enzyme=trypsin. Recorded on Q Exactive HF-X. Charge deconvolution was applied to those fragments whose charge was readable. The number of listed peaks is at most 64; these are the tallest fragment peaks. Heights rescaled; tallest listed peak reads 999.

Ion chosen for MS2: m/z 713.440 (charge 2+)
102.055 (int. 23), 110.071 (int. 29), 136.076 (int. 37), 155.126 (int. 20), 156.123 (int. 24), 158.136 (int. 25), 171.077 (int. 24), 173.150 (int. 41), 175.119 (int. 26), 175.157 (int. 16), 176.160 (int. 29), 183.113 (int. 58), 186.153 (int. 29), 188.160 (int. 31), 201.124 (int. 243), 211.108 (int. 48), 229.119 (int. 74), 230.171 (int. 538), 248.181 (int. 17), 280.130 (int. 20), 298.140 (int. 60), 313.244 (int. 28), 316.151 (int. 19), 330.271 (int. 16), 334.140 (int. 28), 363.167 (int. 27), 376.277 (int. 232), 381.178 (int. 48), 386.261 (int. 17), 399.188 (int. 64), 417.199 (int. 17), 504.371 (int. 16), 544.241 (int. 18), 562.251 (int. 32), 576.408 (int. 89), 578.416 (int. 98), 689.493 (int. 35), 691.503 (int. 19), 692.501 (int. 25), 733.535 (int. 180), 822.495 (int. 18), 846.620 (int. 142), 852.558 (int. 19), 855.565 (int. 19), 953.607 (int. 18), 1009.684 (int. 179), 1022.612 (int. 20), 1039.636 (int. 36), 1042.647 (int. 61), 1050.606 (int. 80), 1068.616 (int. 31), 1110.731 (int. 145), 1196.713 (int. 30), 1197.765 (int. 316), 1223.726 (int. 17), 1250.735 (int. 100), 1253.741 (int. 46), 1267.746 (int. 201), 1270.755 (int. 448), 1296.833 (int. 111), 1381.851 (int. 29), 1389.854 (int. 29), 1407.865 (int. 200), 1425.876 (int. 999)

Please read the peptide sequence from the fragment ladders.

For precursor m/z 713.440 and charge 2+: neutral mass 1424.865 Da.

Here is the y series, read from the C-terminus and starting from water plus a proton (19.018):
y1 376.277: +357.259 = K(+229.16)
y2 733.535: +357.258 = K(+229.16)
y3 846.620: +113.085 = L/I
y4 1009.684: +163.064 = Y
y5 1110.731: +101.047 = T
y6 1197.765: +87.034 = S
y7 1296.833: +99.068 = V
What is left from the last y ion to MH+: 129.04 = E

b-ion series, N-terminus onward, starting at 1.007 (a proton):
b2 229.119: +228.112 = tentatively D + L/I, or E + V, or M + P, order unknown
b3 316.151: +87.032 = S
b4 417.199: +101.048 = T
b? 1050.606: +633.407 = unidentified residues
How far from the last b ion to MH+ minus water? 357.26 = K(+229.16)

The matched peptide is EVSTYIK(+229.16)K(+229.16), calculated mass 1424.864 Da. Telling L from I takes more than these masses.

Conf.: near certain
Annotated peaks:
  376.277 y1
  733.535 y2
  846.620 y3
  1009.684 y4
  1110.731 y5
  1197.765 y6
  1296.833 y7
  229.119 b2
  316.151 b3
  417.199 b4
  1050.606 b7
  211.108 b2-H2O
  298.140 b3-H2O
  399.188 b4-H2O
  562.251 b5-H2O
  102.055 a1
  201.124 a2
  1022.612 a7
  1425.876 precursor
  136.076 imm(Y)
  230.171 intact tag